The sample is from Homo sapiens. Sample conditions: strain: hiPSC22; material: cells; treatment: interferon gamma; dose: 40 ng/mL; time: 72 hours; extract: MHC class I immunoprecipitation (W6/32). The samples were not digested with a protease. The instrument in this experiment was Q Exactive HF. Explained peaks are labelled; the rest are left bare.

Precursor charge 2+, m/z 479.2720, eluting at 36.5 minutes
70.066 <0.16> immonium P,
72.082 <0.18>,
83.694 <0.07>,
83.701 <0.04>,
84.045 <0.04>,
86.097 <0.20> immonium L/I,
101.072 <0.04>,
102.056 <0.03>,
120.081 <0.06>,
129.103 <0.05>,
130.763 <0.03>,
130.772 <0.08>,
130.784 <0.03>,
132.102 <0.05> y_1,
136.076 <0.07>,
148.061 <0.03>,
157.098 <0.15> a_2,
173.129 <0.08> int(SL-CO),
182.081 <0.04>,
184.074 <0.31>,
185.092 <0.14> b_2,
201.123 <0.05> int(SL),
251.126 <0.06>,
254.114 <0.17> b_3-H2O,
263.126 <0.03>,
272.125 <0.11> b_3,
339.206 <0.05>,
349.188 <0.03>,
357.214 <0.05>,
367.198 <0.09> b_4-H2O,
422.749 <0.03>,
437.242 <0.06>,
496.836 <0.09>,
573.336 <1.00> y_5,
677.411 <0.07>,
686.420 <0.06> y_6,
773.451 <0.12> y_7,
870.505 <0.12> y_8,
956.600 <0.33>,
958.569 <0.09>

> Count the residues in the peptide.
A total of 9 residues.

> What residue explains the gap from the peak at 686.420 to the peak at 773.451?
The difference is 87.031, which corresponds to serine (S), residue mass 87.032.

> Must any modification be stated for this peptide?
No modifications to list.

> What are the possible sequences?
SPSLPSRTL
P(correct): 99%

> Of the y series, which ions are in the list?
y1, y5, y6, y7 and y8.

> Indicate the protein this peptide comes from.
GATOR1 complex protein DEPDC5 (DEPDC5, O75140), residues 503 to 511.

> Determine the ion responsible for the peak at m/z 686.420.
m/z 686.420 is labelled y_6, which refers to the last 6 residues (LPSRTL), charge 1+.